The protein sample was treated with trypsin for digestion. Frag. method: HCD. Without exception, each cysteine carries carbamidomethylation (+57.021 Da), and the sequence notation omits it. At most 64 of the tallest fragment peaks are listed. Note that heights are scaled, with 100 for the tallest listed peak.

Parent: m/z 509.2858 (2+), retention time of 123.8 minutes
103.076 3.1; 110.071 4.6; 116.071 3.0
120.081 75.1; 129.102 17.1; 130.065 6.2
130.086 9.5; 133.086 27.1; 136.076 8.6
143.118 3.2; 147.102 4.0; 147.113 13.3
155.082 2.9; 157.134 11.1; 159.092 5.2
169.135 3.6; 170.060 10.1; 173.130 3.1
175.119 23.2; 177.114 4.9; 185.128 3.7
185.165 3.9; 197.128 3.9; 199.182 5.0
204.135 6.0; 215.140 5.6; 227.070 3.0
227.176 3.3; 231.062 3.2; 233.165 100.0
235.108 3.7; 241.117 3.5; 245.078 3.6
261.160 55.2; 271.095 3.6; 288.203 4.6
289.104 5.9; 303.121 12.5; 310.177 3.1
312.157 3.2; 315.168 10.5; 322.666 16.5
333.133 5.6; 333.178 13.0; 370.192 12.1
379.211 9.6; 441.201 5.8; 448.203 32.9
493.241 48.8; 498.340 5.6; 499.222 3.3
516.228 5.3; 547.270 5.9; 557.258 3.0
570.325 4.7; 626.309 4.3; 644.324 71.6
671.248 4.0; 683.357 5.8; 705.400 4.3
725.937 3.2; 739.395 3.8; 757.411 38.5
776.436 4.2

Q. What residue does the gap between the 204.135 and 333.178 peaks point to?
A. Subtraction gives 129.043, which matches the residue mass of glutamate (E) (129.043).

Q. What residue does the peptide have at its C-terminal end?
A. K = lysine.

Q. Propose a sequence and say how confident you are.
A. FILPVN[+0.9840]EGK (firm, 99%)

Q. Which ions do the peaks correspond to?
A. 147.11 [y1], 204.14 [y2], 333.18 [y3], 448.20 [y4], 547.27 [y5], 644.32 [y6], 322.67 [y6++], 757.41 [y7], 379.21 [y7++], 261.16 [b2], 129.10 [y1-H2O], 130.09 [y1-NH3], 315.17 [y3-H2O], 626.31 [y6-H2O], 739.40 [y7-H2O], 233.17 [a2], 169.14 [internal-PV-CO], 197.13 [internal-PV], 199.18 [internal-IL-CO], 227.18 [internal-IL], 245.08 [internal-N[+0.9840]E], 312.16 [internal-PVN[+0.9840]], 441.20 [internal-PVN[+0.9840]E], 120.08 [F immonium]

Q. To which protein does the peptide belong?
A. Ribosome maturation protein SBDS (SBDS, Q9Y3A5), residues 176 to 184.